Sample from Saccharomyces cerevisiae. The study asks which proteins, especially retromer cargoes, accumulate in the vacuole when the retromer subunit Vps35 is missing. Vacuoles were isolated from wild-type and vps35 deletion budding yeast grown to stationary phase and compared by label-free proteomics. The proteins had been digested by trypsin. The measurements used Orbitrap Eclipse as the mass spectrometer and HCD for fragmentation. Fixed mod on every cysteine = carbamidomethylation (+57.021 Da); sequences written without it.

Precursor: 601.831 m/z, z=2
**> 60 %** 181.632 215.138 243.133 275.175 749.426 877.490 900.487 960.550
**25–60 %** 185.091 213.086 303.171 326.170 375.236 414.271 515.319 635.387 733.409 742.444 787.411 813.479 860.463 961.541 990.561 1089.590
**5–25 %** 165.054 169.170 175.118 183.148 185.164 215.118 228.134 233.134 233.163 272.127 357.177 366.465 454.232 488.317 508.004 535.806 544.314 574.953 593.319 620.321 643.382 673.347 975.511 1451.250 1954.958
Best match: DPLQNFIISR - 99%
Modifications: none | Molecular formula: C54H87N15O16 | Monoisotopic mass: 1201.6455 Da | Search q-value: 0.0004 | Protein match: Uncharacterized protein YMR209C (YMR209C, Q03648) | Residues: 226-235 | Taxon: Saccharomyces cerevisiae
Matched peaks: 175.118 is y1, 185.091 is a2, 213.086 is b2, 326.170 is b3, 375.236 is y3, 454.232 is b4, 488.317 is y4, 535.806 is y9-NH3 2+, 544.314 is y9 2+, 593.319 is precursor-NH3 2+, 635.387 is y5, 749.426 is y6, 860.463 is y7-NH3, 877.490 is y7, 990.561 is y8